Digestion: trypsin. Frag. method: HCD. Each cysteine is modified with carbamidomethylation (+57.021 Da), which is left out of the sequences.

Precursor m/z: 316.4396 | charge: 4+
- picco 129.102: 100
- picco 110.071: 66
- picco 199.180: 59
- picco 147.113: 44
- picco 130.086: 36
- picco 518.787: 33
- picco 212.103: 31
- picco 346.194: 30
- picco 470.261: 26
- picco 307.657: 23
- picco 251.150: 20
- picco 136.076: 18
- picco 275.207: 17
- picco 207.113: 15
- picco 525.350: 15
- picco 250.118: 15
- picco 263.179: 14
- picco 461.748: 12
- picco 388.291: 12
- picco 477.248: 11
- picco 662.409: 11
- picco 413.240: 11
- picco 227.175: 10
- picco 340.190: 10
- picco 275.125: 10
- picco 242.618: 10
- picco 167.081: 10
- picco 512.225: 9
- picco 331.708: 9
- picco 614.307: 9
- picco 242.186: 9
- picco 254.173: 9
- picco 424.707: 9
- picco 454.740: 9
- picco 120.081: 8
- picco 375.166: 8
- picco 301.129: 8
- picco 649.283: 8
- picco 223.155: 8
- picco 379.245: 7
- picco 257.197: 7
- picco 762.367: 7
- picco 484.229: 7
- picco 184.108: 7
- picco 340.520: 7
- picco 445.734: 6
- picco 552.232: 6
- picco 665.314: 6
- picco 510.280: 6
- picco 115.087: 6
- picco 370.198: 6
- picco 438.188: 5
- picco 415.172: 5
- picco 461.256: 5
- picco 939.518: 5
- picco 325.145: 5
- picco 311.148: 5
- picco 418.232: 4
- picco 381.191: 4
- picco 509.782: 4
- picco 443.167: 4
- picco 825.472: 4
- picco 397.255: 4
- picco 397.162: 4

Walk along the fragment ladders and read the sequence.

The neutral mass is 1261.729 Da for the 4+ precursor at m/z 316.4396.

y series, read from the C-terminus, starting from water plus a proton (19.018):
y1 147.113: +128.095 = K
y2 275.207: +128.094 = K
y3 388.291: +113.084 = L/I
y4 525.350: +137.059 = H
y5 662.409: +137.059 = H
y6 825.472: +163.063 = Y
y7 939.518: +114.046 = N
The gap from the last y ion to the whole peptide (MH+) is 323.22, which corresponds to residues not identified by this step

What the steps support is {323.22}NYHHLKK; they leave the rest open. L stands for leucine or isoleucine, which have the same mass.

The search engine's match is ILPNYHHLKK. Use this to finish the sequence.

ILP accounts for the 323.22 gap (calc. 323.221).
Whole peptide: calculated 1261.730 Da, measured 1261.729.

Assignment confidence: 99%
Peak labels:
110.071,immonium H
129.102,y1-H2O
130.086,y1-NH3
136.076,immonium Y
147.113,y1
184.108,internal-PN-CO
199.180,a2
212.103,internal-PN
223.155,internal-HL-CO
227.175,b2
242.186,internal-LK
251.150,internal-HL
257.197,y2-H2O
263.179,y4(2+)
275.125,internal-HH
275.207,y2
301.129,internal-YH
331.708,y5(2+)
346.194,y8(3+)
375.166,internal-PNY
379.245,internal-HLK
388.291,y3
413.240,y6(2+)
415.172,internal-NYH
438.188,internal-YHH
461.748,y7-NH3(2+)
470.261,y7(2+)
512.225,internal-PNYH
518.787,y8(2+)
525.350,y4
552.232,internal-NYHH
649.283,internal-PNYHH
662.409,y5
762.367,internal-PNYHHL
825.472,y6
939.518,y7